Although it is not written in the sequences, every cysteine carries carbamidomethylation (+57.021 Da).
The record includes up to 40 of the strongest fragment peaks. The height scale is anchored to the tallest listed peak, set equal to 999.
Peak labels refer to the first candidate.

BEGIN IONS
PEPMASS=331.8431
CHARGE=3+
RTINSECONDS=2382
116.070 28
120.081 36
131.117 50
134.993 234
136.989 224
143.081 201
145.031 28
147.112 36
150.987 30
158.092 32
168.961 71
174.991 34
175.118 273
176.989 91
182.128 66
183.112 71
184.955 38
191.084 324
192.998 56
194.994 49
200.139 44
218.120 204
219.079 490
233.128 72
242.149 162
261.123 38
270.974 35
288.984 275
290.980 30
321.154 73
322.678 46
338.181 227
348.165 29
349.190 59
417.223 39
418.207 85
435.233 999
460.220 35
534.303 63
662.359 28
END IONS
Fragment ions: 175.12 (y1 +R) | 338.18 (y2 +Y) | 435.23 (y3 +P) | 218.12 (y3^2) | 534.30 (y4 +V) | 662.36 (y5 +Q) | 219.08 (b2 +SM) | 460.22 (b4 +IQ) | 158.09 (y1-NH3) | 321.15 (y2-NH3) | 417.22 (y3-H2O) | 418.21 (y3-NH3) | 191.08 (a2) | 233.13 (PY-CO internal) | 242.15 (IQ internal) | 261.12 (PY internal)
Ranked matches: {"SMIQVPYR": "firm"}
Modified residues: none
Molecular formula: C44H72N12O12S
Protein match: Ubiquitin carboxyl-terminal hydrolase 25 (USP25, Q9UHP3)
Location: 585-592
Order taken from the database: S1-M2

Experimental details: Taxon: Homo sapiens. The proteins had been digested by trypsin. The fragments were produced by HCD.